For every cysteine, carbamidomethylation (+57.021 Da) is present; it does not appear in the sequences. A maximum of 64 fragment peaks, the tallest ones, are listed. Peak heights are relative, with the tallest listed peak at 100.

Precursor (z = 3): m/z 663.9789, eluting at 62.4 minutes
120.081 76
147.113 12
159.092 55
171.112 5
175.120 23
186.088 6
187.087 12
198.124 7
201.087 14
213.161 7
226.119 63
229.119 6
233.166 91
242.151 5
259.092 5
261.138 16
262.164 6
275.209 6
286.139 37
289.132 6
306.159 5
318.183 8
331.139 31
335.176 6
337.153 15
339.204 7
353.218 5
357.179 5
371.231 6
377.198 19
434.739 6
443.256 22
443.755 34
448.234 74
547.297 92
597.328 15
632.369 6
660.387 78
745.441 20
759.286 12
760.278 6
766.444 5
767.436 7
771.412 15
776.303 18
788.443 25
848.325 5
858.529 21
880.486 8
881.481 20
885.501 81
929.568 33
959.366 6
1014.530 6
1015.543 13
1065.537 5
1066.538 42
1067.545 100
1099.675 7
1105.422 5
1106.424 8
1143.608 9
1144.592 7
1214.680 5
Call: SGWMENAAEEPQLVAAMR, probability 0.99
Modified residues: none
Theoretical neutral mass: 1988.9084 Da
Mass error: +3.2 ppm
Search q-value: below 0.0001
Source protein: Uncharacterized protein (BruAb1_0078, Q57FT8)
Protein's organism: Brucella abortus
Annotation: 159.092 -> immonium W; 171.112 -> int. VA; 175.120 -> y1; 186.088 -> int. NA; 198.124 -> int. PQ-CO; 201.087 -> int. AE; 213.161 -> int. LV; 226.119 -> int. PQ; 242.151 -> int. QL; 259.092 -> int. EE; 289.132 -> y2-NH3; 306.159 -> y2; 331.139 -> b3; 339.204 -> int. PQL; 377.198 -> y3; 434.739 -> y8-NH3^2+; 443.256 -> y8^2+; 448.234 -> y4; 547.297 -> y5; 660.387 -> y6; 759.286 -> b7-NH3; 771.412 -> y7-NH3; 776.303 -> b7; 788.443 -> y7; 885.501 -> y8; 959.366 -> b9-NH3; 1014.530 -> y9; 1105.422 -> b10
Probable second peptide in the scan: LDGLALLDEIKK (2+, m/z 664.40): 147.113 -> y1; 229.119 -> b2; 275.209 -> y2; 286.139 -> b3; 745.441 -> y6; 858.529 -> y7; 929.568 -> y8; 1099.675 -> y10

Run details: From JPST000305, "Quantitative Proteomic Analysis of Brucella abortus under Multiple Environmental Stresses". Species of origin: Brucella abortus. The sample: strain: 104-M; material: cells. Enzyme used for proteolysis: trypsin. Tandem mass spectra were obtained on Q Exactive.